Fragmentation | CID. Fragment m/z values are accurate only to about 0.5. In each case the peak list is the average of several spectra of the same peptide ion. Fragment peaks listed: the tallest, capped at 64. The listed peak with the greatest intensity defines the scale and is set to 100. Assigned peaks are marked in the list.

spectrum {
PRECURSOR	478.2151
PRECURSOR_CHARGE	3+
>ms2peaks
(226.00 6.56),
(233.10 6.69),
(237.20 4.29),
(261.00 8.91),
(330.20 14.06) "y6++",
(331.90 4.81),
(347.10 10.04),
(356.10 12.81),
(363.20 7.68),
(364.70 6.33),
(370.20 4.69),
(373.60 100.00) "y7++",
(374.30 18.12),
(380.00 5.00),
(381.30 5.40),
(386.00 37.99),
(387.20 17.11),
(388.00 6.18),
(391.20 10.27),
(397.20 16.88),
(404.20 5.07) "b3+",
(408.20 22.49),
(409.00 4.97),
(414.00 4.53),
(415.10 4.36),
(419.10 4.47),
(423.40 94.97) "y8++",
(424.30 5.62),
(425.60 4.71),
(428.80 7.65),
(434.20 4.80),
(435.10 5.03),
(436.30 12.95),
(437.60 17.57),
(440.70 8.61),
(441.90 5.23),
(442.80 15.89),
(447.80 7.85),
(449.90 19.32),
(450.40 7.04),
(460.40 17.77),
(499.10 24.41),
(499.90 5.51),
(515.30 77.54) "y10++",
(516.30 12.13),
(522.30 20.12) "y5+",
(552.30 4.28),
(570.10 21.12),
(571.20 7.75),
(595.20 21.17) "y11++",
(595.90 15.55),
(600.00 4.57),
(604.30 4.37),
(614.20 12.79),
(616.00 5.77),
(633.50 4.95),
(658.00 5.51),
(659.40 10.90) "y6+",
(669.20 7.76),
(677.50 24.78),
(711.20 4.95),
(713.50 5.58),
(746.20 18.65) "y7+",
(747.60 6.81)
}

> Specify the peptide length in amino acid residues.
Peptide length = 13 residues.

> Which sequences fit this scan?
ENC[+57.0215]IAVSHGC[+57.0215]TGK
Confidence: near certain

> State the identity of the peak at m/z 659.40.
It is y6+ at m/z 659.40: the last 6 residues (HGCTGK), charge 1+.

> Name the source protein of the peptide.
Argininosuccinate synthase (arg12, O94354), residues 110 to 122.